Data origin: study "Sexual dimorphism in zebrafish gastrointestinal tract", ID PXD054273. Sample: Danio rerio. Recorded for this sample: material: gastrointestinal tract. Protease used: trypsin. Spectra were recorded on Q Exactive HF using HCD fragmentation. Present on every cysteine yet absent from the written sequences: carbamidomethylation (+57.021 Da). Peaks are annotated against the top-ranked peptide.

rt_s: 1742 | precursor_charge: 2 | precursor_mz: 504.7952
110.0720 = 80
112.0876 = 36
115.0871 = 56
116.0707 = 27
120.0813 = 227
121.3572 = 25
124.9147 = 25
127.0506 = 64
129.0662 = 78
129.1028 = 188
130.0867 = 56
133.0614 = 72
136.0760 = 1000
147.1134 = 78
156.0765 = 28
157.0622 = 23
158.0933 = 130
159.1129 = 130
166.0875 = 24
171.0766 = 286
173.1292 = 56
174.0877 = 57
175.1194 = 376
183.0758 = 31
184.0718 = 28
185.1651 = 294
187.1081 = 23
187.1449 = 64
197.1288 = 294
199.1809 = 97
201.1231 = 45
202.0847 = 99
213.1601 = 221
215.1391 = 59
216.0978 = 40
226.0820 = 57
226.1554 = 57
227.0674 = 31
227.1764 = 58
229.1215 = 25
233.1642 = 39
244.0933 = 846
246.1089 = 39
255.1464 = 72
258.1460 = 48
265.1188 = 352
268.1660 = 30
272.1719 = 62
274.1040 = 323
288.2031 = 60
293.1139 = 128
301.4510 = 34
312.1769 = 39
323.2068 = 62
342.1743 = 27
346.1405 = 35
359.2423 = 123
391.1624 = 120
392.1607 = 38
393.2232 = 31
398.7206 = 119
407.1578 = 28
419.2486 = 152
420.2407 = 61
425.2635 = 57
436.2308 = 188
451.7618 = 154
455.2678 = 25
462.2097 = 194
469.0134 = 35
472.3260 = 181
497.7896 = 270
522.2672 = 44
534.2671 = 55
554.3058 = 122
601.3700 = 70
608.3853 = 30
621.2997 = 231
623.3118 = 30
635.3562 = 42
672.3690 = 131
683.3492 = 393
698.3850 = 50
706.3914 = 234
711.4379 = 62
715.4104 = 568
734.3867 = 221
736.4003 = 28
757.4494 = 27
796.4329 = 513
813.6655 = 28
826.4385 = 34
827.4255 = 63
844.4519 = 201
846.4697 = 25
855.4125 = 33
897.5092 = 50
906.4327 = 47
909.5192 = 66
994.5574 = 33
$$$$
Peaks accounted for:
| m/z | ion |
|---|---|
| 175.1194 | y1+ +R |
| 312.1769 | y2+ +H |
| 425.2635 | y3+ +L |
| 554.3058 | y4+ +E |
| 683.3492 | y5+ +E |
| 342.1743 | y5++ |
| 796.4329 | y6+ +I |
| 398.7206 | y6++ |
| 909.5192 | y7+ +L |
| 213.1601 | b2+ +VL |
| 158.0933 | y1-NH3+ |
| 185.1651 | a2+ |
| 110.0720 | imm(H) |
| 112.0876 | imm(R-NH3) |
Plausible peptides: {"VLIEELHR": "99%"}
Elemental formula: C45H77N13O13
Error: -0.5 ppm
Share of listed intensity explained: 21%
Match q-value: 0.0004
Source protein: UDP-glucuronosyltransferase (ugt5a1, A0A8M1N8A6)
Position in protein: 39-46
Observed mass: 1007.576 Da
Likely interfering peptide: YENELALR [z=2] - y2+ 288.2031, b2+ 293.1139, y3+ 359.2423, b3+ 407.1578, y4+ 472.3260, y5+ 601.3700, y6+ 715.4104, y7+ 844.4519